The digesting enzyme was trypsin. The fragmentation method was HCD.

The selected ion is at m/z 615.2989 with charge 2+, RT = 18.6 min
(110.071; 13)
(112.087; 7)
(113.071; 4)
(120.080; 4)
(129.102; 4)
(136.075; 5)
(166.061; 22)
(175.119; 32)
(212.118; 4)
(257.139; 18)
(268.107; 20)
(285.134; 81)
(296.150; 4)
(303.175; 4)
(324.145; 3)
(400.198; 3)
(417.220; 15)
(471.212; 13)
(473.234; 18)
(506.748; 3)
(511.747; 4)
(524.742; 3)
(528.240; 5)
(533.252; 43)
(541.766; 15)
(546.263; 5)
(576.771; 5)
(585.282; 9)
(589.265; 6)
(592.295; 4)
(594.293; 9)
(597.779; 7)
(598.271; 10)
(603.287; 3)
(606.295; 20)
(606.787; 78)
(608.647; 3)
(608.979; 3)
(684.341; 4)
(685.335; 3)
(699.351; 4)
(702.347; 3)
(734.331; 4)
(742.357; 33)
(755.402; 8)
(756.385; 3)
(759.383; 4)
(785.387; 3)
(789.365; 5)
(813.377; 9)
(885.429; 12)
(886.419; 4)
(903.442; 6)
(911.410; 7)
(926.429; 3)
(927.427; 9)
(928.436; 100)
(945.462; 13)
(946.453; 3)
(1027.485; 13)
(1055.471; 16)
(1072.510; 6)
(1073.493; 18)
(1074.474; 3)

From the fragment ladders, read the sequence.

With m/z 615.2989 and charge 2+, the precursor has a neutral mass of 1228.583 Da.

y series, C-terminal end first, starting from the mass of water plus a proton (19.018):
y1 175.119: +156.101 = R
y2 303.175: +128.056 = Q
y3 417.220: +114.045 = N
y4 546.263: +129.043 = E
y6 759.383: +213.120 = a gap (could be G + R, or N + V, in either order)
y7 945.462: +186.079 = W
Whole peptide (MH+) minus the last y ion: 284.13 = a gap (could be F + H, in either order)

b series, read from the N-terminus, starting from a proton (1.007):
b2 285.134: +284.127 = a gap (could be F + H, in either order)
b3 471.212: +186.078 = W
b4 528.240: +57.028 = G
b5 684.341: +156.101 = R
b6 813.377: +129.036 = E
b7 927.427: +114.050 = N
b8 1055.471: +128.044 = Q
What is left from the last b ion to MH+ less water: 156.11 = R

Reading, N- to C-terminus: <284.127>WGRENQR (unresolved stretches are given as masses).

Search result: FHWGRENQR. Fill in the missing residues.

284.127 = FH (calculated 284.127)
Peptide mass: 1228.585 Da (calculated).

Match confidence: 99%
Peak labels: 110.071 immonium H, 112.087 immonium R-17, 120.080 immonium F, 175.119 y1, 257.139 a2, 285.134 b2, 296.150 internal HW-28, 303.175 y2, 324.145 internal HW, 400.198 y3-17, 417.220 y3, 471.212 b3, 473.234 y7^2, 528.240 b4, 533.252 y8-17^2, 541.766 y8^2, 546.263 y4, 606.295 precursor-18^2, 606.787 precursor-17^2, 684.341 b5, 685.335 y5-17, 742.357 y6-17, 759.383 y6, 785.387 a6, 813.377 b6, 927.427 b7, 928.436 y7-17, 945.462 y7, 1027.485 a8, 1055.471 b8